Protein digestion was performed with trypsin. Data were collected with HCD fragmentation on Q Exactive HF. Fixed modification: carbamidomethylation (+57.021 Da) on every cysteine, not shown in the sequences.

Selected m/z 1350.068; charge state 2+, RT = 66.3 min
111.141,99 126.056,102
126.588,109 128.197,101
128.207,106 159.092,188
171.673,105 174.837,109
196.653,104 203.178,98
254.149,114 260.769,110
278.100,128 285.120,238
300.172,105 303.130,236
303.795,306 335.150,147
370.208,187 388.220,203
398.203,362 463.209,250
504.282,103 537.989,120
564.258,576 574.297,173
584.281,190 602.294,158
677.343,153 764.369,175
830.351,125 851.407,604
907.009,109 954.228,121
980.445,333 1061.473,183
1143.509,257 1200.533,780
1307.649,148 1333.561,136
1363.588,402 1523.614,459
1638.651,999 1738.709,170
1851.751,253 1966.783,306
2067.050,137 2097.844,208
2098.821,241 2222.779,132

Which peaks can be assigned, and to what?
- 335.150: y2 +CR
- 463.209: y3 +Q
- 564.258: y4 +T
- 677.343: y5 +L
- 764.369: y6 +S
- 851.407: y7 +S
- 980.445: y8 +E
- 1143.509: y9 +Y
- 1200.533: y10 +G
- 1363.588: y11 +Y
- 1523.614: y12 +C
- 1638.651: y13 +D
- 1851.751: y15 +NV
- 1966.783: y16 +D
- 2097.844: y17 +M
- 303.130: b4
- 602.294: b6 +IW
- 1061.473: b10
- 285.120: b4-H2O
- 398.203: b5-H2O
- 584.281: b6-H2O
- 830.351: b8-H2O
- 574.297: a6
- 300.172: int(IW)
- 159.092: imm W

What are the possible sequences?
GSGTIWMDNVDCYGYESSLTQCR (99%)